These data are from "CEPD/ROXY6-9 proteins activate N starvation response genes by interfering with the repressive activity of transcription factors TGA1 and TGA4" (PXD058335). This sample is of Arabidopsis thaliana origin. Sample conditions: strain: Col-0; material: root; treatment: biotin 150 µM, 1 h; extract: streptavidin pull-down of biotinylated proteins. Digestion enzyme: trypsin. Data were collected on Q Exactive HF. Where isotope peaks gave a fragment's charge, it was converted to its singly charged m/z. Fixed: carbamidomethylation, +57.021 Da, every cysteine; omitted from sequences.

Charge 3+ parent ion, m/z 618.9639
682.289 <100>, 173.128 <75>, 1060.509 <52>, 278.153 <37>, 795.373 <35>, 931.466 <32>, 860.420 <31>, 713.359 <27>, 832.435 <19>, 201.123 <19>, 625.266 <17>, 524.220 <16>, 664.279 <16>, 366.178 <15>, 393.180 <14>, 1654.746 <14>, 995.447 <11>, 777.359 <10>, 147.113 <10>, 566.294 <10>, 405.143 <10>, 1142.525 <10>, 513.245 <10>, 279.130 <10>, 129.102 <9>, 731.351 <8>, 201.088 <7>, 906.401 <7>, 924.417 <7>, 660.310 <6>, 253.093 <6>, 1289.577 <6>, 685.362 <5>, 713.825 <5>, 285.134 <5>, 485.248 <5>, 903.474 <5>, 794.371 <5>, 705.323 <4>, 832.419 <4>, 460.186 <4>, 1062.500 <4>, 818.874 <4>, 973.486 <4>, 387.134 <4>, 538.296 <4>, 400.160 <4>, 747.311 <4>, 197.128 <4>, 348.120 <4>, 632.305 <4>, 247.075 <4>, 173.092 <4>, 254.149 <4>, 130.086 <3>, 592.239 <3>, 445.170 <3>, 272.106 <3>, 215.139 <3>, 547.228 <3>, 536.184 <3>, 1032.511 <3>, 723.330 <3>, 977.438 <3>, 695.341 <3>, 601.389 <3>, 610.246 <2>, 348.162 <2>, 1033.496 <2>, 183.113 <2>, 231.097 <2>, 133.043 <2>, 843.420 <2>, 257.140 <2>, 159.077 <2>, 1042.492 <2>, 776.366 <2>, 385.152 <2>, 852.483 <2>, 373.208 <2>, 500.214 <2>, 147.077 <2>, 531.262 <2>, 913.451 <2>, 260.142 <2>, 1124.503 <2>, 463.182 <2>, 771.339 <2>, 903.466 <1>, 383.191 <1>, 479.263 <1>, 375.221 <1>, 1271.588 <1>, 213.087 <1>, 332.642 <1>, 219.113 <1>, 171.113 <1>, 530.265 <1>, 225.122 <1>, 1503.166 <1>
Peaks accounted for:
147.113 y1 +K
278.153 y2 +M
393.180 y3 +D
524.220 y4 +M
625.266 y5 +T
682.289 y6 +G
795.373 y7 +L
924.417 y8 +E
995.447 y9 +A
1142.525 y10 +F
1289.577 y11 +F
713.825 y12 2+ +H
771.339 y13 2+ +D
1654.746 y14 +L
201.123 b2 +SL
566.294 b5 +LDH
713.359 b6 +F
860.420 b7 +F
931.466 b8 +A
1060.509 b9 +E
129.102 y1-H2O
130.086 y1-NH3
260.142 y2-H2O
664.279 y6-H2O
332.642 y6-H2O 2+
777.359 y7-H2O
906.401 y8-H2O
977.438 y9-H2O
1124.503 y10-H2O
1271.588 y11-H2O
818.874 y14-H2O 2+
183.113 b2-H2O
913.451 b8-H2O
1042.492 b9-H2O
173.128 a2
538.296 a5
685.362 a6
832.435 a7
903.474 a8
1032.511 a9
159.077 GT internal
171.113 LG internal
173.092 AE-CO internal
201.088 AE internal
219.113 FA internal
247.075 MD internal
253.093 DH internal
257.140 HF-CO internal
285.134 HF internal
348.120 TMD internal
366.178 LDH internal
400.160 DHF internal
405.143 GTMD internal
479.263 LLDH internal
513.245 LDHF internal
547.228 DHFF internal
Possible sequences:
  SLLDHFFAELGTMDMK | 99%
Calculated mass: 1853.8692 Da | Error: +0.4 ppm